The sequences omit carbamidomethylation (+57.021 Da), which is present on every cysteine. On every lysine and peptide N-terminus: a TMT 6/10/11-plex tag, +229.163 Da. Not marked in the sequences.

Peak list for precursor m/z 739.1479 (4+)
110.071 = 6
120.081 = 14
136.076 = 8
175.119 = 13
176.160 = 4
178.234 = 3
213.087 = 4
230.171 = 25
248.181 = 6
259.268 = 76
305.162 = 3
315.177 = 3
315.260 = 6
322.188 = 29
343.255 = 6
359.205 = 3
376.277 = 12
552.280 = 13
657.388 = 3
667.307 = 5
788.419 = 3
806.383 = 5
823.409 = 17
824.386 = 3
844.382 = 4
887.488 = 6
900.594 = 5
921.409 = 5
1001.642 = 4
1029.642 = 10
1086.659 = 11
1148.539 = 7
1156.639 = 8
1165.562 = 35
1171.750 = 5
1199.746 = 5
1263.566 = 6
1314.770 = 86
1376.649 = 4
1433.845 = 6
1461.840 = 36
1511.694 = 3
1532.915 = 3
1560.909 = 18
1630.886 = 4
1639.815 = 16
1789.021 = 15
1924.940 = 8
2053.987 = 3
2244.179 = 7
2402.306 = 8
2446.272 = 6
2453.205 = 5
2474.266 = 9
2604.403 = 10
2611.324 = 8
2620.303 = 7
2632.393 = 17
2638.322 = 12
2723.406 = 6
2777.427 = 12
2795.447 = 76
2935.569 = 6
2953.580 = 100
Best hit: LAKEEGLDFVLDNLDRDTEFR [99%]
Chemical formula: C125[13C]8H211N31[15N]2O42
Precursor mass error: +0.9 ppm
Protein match: Spore germination protein KC (gerKC, P49941)
Location: 112-132
Species: Bacillus subtilis
Residues the ladder does not order: A2-E4, L11-D12, N13-D15, T18-E19
Explained peaks: 175.119 y1 | 322.188 y2 | 552.280 y4 | 667.307 y5 | 823.409 y6 | 1165.562 y9 | 1639.815 y13 | 1924.940 y16 | 2053.987 y17 | 2611.324 y20 | 343.255 b1 | 900.594 b4 | 1029.642 b5 | 1086.659 b6 | 1199.746 b7 | 1314.770 b8 | 1461.840 b9 | 1560.909 b10 | 1789.021 b12 | 2402.306 b17 | 2632.393 b19 | 305.162 y2-17 | 806.383 y6-17 | 921.409 y7-17 | 1148.539 y9-17 | 1263.566 y10-17 | 1376.649 y11-17 | 315.260 a1 | 1001.642 a5 | 1171.750 a7 | 1433.845 a9 | 1532.915 a10 | 2604.403 a19 | 2953.580 prec | 120.081 imm. F | 230.171 tag ion

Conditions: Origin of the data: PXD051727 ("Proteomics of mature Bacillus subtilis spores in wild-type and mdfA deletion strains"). The sample derives from Bacillus subtilis PY79. Experimental condition: strain: PY79; material: mature spores; extract: high pH reversed-phase peptide fraction; fraction: 4. Proteolysis was carried out with trypsin. Instrument used: Orbitrap Fusion.